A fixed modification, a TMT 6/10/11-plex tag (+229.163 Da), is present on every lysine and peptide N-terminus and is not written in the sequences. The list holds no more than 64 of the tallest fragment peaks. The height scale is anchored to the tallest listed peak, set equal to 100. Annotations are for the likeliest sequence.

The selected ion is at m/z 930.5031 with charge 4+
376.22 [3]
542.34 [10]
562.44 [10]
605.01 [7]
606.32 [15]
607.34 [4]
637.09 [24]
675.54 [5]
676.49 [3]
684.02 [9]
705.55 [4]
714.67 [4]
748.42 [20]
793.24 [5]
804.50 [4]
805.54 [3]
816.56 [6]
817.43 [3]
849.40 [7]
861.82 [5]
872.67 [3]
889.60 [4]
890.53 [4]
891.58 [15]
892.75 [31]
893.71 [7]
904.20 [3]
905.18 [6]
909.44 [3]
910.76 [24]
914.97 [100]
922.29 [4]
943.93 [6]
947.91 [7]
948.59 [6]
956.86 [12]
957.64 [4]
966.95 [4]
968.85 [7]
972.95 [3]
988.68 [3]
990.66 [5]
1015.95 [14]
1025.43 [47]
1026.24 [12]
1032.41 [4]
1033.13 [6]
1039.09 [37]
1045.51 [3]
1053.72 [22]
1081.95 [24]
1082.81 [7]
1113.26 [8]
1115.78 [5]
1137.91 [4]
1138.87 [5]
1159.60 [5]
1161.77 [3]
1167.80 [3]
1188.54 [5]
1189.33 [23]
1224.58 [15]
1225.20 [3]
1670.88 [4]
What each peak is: y1 376.22, y2 562.44, y3 675.54, y4 804.50, y5 891.58, y6 990.66, y8^2+ 748.42, y12^2+ 956.86, y13^2+ 1025.43, y13^3+ 684.02, y14^2+ 1081.95, y17^2+ 1224.58, b3 606.32, b5 816.56, b7 1045.51, b8 1159.60, b9^2+ 637.09, b13 1670.88, b18^2+ 1113.26, b20^3+ 910.76, b23^3+ or y13-H2O^2+ 1015.95, b3 iso1 607.34, b5 iso1 817.43
Possible peptides: {"NM(ox)DPLNDNIATLLHQSSDKFVSELWK": "99%"}
Formula: C157[13C]12H267N38[15N]3O50S | Calculated mass: 3717.9645 Da | Share of listed intensity explained: 41% | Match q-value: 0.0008 | Taxon: Homo sapiens | Measured neutral mass: 3717.983 Da | Stretches of unproven order: N1-D3, P4-L5, N6-D7, A10-L12, Q15-D18, K19-F20

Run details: Source species: Homo sapiens. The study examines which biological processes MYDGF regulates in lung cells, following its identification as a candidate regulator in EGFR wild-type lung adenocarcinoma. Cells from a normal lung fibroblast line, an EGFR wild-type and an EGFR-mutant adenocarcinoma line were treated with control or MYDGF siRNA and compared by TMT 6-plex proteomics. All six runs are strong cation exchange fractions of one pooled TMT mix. Protease used: trypsin. The peptide ions were fragmented by CID; the mass spectrometer was Orbitrap Fusion Lumos. Low-resolution MS/MS; allow 0.5 m/z on fragment masses.